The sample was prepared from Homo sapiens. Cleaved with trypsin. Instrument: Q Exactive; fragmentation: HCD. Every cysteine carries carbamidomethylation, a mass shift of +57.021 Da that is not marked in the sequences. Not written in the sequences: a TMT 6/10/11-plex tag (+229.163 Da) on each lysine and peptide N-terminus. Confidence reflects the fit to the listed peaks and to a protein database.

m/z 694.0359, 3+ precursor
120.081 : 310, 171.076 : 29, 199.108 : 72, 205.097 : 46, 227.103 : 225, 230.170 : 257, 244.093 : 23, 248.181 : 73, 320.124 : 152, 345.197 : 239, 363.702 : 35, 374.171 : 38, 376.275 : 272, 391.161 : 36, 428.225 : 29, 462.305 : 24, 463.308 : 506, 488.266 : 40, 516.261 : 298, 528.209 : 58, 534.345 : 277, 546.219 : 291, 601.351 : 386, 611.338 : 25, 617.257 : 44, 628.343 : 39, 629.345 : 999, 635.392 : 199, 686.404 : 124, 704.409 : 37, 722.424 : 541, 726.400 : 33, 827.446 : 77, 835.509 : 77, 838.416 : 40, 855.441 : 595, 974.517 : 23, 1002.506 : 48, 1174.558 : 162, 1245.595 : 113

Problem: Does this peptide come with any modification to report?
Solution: Yes. Modification list: deamidation on N1.

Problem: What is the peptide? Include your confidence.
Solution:
#1 N(+0.98)GNLPEFGDAISTASK	0.98

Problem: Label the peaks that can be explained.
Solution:
| m/z | ion |
|---|---|
| 376.275 | y1 |
| 463.308 | y2 |
| 534.345 | y3 |
| 635.392 | y4 |
| 722.424 | y5 |
| 835.509 | y6 |
| 345.197 | b1 |
| 516.261 | b3 |
| 629.345 | b4 |
| 726.400 | b5 |
| 855.441 | b6 |
| 1002.506 | b7 |
| 1174.558 | b9 |
| 1245.595 | b10 |
| 704.409 | y5-H2O |
| 611.338 | b4-H2O |
| 838.416 | b6-NH3 |
| 488.266 | a3 |
| 601.351 | a4 |
| 827.446 | a6 |
| 974.517 | a7 |
| 199.108 | int. PE-CO |
| 205.097 | int. FG |
| 227.103 | int. PE |
| 244.093 | int. GDA |
| 320.124 | int. FGD |
| 374.171 | int. PEF |
| 391.161 | int. FGDA |
| 546.219 | int. PEFGD |
| 617.257 | int. PEFGDA |
| 120.081 | F immonium |
| 230.170 | tag ion |

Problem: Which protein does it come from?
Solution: Talin-1 (TLN1, Q9Y490), residues 1416 to 1431.